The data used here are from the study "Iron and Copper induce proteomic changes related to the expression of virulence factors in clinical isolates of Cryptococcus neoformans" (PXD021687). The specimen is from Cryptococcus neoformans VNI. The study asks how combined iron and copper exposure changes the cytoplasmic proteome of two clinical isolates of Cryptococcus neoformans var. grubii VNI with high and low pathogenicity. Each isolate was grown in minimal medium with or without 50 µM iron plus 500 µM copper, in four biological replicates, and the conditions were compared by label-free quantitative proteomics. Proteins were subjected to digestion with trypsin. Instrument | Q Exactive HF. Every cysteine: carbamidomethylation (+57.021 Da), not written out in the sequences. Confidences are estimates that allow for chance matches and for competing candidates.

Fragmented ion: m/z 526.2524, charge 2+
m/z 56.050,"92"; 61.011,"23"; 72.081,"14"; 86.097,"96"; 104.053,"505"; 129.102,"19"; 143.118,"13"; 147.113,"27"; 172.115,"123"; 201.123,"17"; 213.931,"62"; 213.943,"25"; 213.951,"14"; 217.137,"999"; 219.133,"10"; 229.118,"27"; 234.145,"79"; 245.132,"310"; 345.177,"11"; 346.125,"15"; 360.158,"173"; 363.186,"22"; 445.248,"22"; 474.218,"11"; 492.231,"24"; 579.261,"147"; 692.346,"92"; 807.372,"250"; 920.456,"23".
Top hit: MLDLSEESK 99%
Modified residues: none
Elemental formula: C43H74N10O18S
Monoisotopic mass: 1050.4903 Da
Mass error: -0.1 ppm
Matched intensity: 88%
Cleavages seen: 8 of 8
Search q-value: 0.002
Taxon: Cryptococcus neoformans
Neutral mass: 1050.490 Da
Stretches of unproven order: none
Assignments: 86.097 is immonium L/I, 104.053 is immonium M, 129.102 is y1-H2O, 147.113 is y1, 201.123 is LS internal, 217.137 is a2, 229.118 is LD internal, 234.145 is y2, 245.132 is b2, 345.177 is y3-H2O, 346.125 is SEE internal, 360.158 is b3, 363.186 is y3, 474.218 is y4-H2O, 492.231 is y4, 579.261 is y5, 692.346 is y6, 807.372 is y7, 920.456 is y8